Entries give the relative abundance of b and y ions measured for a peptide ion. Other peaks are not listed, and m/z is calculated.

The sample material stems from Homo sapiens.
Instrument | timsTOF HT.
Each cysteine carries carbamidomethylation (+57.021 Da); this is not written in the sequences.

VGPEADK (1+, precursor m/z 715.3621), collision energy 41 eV
1) 333.177 -- 614 <y3+>
2) 383.193 -- 1000 <b4+>
3) 454.230 -- 705 <b5+>
4) 462.219 -- 591 <y4+>
5) 559.272 -- 432 <y5+>
6) 569.257 -- 580 <b6+>
7) 616.294 -- 784 <y6+>

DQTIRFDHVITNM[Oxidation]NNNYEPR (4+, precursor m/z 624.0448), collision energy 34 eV
1) 244.093 -- 535 <b2+>
2) 272.172 -- 713 <y2+>
3) 345.140 -- 388 <b3+>
4) 401.214 -- 768 <y3+>
5) 507.244 -- 535 <b8++>
6) 556.778 -- 604 <b9++>
7) 564.278 -- 1000 <y4+>
8) 613.320 -- 318 <b10++>
9) 614.326 -- 388 <b5+>
10) 663.844 -- 698 <b11++>
11) 678.321 -- 884 <y5+>
12) 720.865 -- 318 <b12++>
13) 792.363 -- 481 <y6+>
14) 794.383 -- 488 <b13++>
15) 876.421 -- 636 <b7+>
16) 906.406 -- 388 <y7+>
17) 1013.480 -- 628 <b8+>
18) 1112.548 -- 481 <b9+>

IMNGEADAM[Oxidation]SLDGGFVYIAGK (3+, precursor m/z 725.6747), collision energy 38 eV
1) 204.134 -- 152 <y2+>
2) 245.132 -- 259 <b2+>
3) 275.171 -- 290 <y3+>
4) 359.175 -- 47 <b3+>
5) 388.255 -- 209 <y4+>
6) 399.231 -- 118 <y7++>
7) 416.196 -- 83 <b4+>
8) 513.766 -- 57 <y10++>
9) 545.239 -- 288 <b5+>
10) 551.319 -- 1000 <y5+>
11) 570.308 -- 44 <y11++>
12) 613.824 -- 37 <y12++>
13) 616.276 -- 81 <b6+>
14) 650.387 -- 623 <y6+>
15) 687.342 -- 81 <y13++>
16) 731.303 -- 794 <b7+>
17) 797.456 -- 134 <y7+>
18) 802.340 -- 294 <b8+>
19) 854.477 -- 615 <y8+>
20) 880.414 -- 63 <y17++>
21) 908.925 -- 91 <y18++>
22) 911.499 -- 770 <y9+>
23) 949.375 -- 264 <b9+>
24) 965.946 -- 149 <y19++>
25) 1026.526 -- 222 <y10+>
26) 1031.466 -- 121 <y20++>
27) 1036.407 -- 151 <b10+>
28) 1139.609 -- 97 <y11+>
29) 1149.491 -- 60 <b11+>
30) 1226.642 -- 49 <y12+>
31) 1264.518 -- 63 <b12+>
32) 1373.677 -- 44 <y13+>
33) 1378.561 -- 113 <b14+>
34) 1525.630 -- 63 <b15+>
35) 1559.741 -- 55 <y15+>
36) 1630.778 -- 53 <y16+>

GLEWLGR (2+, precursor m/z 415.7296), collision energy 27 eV
1) 232.140 -- 87 <y2+>
2) 300.155 -- 133 <b3+>
3) 345.224 -- 316 <y3+>
4) 486.235 -- 47 <b4+>
5) 531.304 -- 786 <y4+>
6) 660.346 -- 1000 <y5+>
7) 773.430 -- 36 <y6+>

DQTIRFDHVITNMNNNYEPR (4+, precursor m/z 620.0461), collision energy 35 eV
1) 272.172 -- 762 <y2+>
2) 345.140 -- 378 <b3+>
3) 401.214 -- 323 <y3+>
4) 507.244 -- 1000 <b8++>
5) 556.778 -- 835 <b9++>
6) 564.278 -- 281 <y4+>
7) 613.320 -- 598 <b10++>
8) 614.326 -- 1000 <b5+>
9) 663.844 -- 433 <b11++>
10) 678.321 -- 610 <y5+>
11) 720.865 -- 555 <b12++>
12) 761.394 -- 213 <b6+>
13) 792.363 -- 390 <y6+>
14) 843.407 -- 238 <b14++>
15) 876.421 -- 701 <b7+>
16) 1013.480 -- 201 <b8+>
17) 1112.548 -- 329 <b9+>

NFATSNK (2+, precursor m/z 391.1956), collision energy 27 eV
1) 261.156 -- 477 <y2+>
2) 333.156 -- 301 <b3+>
3) 348.188 -- 614 <y3+>
4) 449.235 -- 974 <y4+>
5) 520.273 -- 1000 <y5+>
6) 667.341 -- 582 <y6+>

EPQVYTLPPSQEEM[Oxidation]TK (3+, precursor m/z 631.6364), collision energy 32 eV
1) 454.230 -- 713 <b4+>
2) 524.238 -- 883 <y4+>
3) 531.742 -- 915 <y9++>
4) 617.293 -- 862 <b5+>
5) 718.341 -- 1000 <b6+>
6) 781.340 -- 575 <y6+>
7) 868.372 -- 372 <y7+>
8) 965.424 -- 691 <y8+>

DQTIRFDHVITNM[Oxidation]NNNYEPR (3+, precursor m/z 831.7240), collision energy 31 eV
1) 272.172 -- 400 <y2+>
2) 556.778 -- 586 <b9++>
3) 564.278 -- 387 <y4+>
4) 613.320 -- 1000 <b10++>
5) 634.770 -- 387 <y10++>
6) 663.844 -- 580 <b11++>
7) 720.865 -- 260 <b12++>
8) 794.383 -- 407 <b13++>
9) 876.421 -- 307 <b7+>
10) 906.406 -- 333 <y7+>
11) 908.426 -- 527 <b15++>
12) 1111.500 -- 667 <b18++>
13) 1167.485 -- 347 <y9+>
14) 1268.532 -- 167 <y10+>

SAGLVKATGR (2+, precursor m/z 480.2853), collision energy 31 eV
1) 329.182 -- 476 <b4+>
2) 333.188 -- 1000 <y3+>
3) 404.225 -- 583 <y4+>
4) 532.320 -- 466 <y5+>
5) 631.389 -- 602 <y6+>
6) 801.494 -- 592 <y8+>

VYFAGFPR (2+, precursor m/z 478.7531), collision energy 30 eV
1) 263.139 -- 36 <b2+>
2) 272.172 -- 85 <y2+>
3) 410.207 -- 45 <b3+>
4) 419.240 -- 106 <y3+>
5) 476.262 -- 332 <y4+>
6) 547.299 -- 504 <y5+>
7) 694.367 -- 1000 <y6+>
8) 857.430 -- 275 <y7+>

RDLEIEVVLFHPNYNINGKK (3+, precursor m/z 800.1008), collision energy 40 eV
1) 332.229 -- 423 <y3+>
2) 477.766 -- 706 <b8++>
3) 514.262 -- 227 <b4+>
4) 524.283 -- 405 <y9++>
5) 534.308 -- 319 <b9++>
6) 592.812 -- 994 <y10++>
7) 627.346 -- 386 <b5+>
8) 676.372 -- 374 <b11++>
9) 756.389 -- 485 <b6+>
10) 772.423 -- 1000 <y13++>
11) 781.920 -- 583 <b13++>
12) 836.462 -- 264 <y7+>
13) 855.457 -- 190 <b7+>
14) 863.452 -- 399 <b14++>
15) 920.473 -- 356 <b15++>
16) 954.525 -- 245 <b8+>
17) 1034.036 -- 429 <b17++>
18) 1047.558 -- 331 <y9+>
19) 1062.547 -- 546 <b18++>
20) 1067.609 -- 258 <b9+>
21) 1184.617 -- 356 <y10+>
22) 1214.678 -- 270 <b10+>
23) 1331.686 -- 331 <y11+>